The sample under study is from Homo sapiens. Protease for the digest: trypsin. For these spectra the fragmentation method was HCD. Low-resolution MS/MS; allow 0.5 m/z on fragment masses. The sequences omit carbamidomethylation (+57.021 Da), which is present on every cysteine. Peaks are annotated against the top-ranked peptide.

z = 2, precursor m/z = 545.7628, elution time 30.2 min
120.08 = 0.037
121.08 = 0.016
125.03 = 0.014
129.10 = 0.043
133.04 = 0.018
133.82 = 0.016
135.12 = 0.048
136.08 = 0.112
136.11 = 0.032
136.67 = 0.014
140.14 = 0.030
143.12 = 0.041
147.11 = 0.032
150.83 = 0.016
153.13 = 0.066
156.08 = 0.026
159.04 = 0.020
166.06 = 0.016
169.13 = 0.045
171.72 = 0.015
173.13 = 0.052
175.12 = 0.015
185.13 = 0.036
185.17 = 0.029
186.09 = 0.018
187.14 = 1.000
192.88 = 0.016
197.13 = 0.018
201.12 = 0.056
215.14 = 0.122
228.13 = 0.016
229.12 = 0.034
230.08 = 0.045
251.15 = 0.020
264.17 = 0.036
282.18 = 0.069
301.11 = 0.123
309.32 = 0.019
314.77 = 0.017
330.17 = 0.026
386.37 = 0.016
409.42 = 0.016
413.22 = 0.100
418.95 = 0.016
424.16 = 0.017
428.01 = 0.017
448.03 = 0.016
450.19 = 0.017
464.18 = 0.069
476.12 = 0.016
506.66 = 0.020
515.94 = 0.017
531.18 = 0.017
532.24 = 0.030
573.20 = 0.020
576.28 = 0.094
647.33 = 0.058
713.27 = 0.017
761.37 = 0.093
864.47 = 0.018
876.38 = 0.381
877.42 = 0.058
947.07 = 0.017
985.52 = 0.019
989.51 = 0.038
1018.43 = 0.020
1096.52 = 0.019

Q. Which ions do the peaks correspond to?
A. y1 +K[Label:13C(6)] (153.13), y3 +M[Oxidation]I (413.22), y4 +Y (576.28), y5 +A (647.33), y6 +N (761.37), y7 +D (876.38), b2 +DV (215.14), b3 +D (330.17), y1-H2O (135.12), a2 (187.14), imm(Y) (136.08), y7 isotope (877.42)

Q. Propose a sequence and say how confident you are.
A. DVDNAYM[Oxidation]IK[Label:13C(6)]
Confidence in the match: confident

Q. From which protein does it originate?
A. Keratin, type II cytoskeletal 2 epidermal (KRT2, P35908), residues 288 to 296.

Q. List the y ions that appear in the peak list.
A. y1, y3, y4, y5, y6 and y7.

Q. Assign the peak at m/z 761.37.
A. Identity of m/z 761.37: y6 - the last 6 residues (NAYMIK), charge 1+.